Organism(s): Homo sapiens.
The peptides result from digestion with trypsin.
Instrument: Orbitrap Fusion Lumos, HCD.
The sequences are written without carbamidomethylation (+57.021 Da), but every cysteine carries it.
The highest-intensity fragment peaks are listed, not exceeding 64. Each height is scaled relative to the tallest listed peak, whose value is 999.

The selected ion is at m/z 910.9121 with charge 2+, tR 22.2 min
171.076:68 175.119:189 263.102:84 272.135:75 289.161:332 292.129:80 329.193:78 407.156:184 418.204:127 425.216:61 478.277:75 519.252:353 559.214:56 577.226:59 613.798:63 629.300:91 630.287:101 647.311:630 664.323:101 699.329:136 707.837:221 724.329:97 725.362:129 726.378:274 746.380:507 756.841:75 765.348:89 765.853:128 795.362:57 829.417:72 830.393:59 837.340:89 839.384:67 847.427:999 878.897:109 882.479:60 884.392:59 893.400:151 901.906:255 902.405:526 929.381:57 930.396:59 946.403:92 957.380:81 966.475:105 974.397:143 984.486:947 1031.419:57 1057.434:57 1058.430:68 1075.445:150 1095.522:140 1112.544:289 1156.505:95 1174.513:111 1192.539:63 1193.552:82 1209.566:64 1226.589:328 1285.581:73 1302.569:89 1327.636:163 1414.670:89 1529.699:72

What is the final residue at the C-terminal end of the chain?
Arginine, symbol R.

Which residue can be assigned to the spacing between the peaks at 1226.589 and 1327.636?
A residue mass of 101.048, that of threonine (T), matches the observed gap of 101.047.

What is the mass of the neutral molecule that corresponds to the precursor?
The value is 1819.810 Da, the product of (m/z − 1.00728) and 2.

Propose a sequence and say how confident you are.
SGFDSTNQHTVQTENR (confidence 99%)

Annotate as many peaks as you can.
{"y1": 175.119, "int(FD)": 263.102, "y2-NH3": 272.135, "y2": 289.161, "b3": 292.129, "b4": 407.156, "y3": 418.204, "y4": 519.252, "b6-H2O": 577.226, "y10++": 613.798, "y5-H2O": 629.300, "y5-NH3": 630.287, "y5": 647.311, "y11++": 664.323, "y12-NH3++": 699.329, "y12++": 707.837, "y6": 746.380, "y13-NH3++": 756.841, "y13++": 765.348, "y13++ isotope": 765.853, "y7-H2O": 829.417, "y7-NH3": 830.393, "b8": 837.340, "y7": 847.427, "prec-H2O++": 901.906, "prec-NH3++": 902.405, "a9": 946.403, "y8-H2O": 966.475, "b9": 974.397, "y8": 984.486, "b10-H2O": 1057.434, "b10-H2O isotope": 1058.430, "b10": 1075.445, "y9-NH3": 1095.522, "y9": 1112.544, "b11-H2O": 1156.505, "b11": 1174.513, "y10-NH3": 1209.566, "y10": 1226.589, "b12": 1302.569, "y11": 1327.636, "y12": 1414.670, "y13": 1529.699}

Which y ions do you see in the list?
y1, y2, y3, y4, y5, y6, y7, y8, y9, y10, y11, y12 and y13.

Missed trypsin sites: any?
There are none.

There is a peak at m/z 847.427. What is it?
m/z 847.427 is assigned as y7, that is, the last 7 residues (TVQTENR), charge 1+.

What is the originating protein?
DnaJ homolog subfamily B member 9 (DNAJB9, Q9UBS3), residues 180 to 195.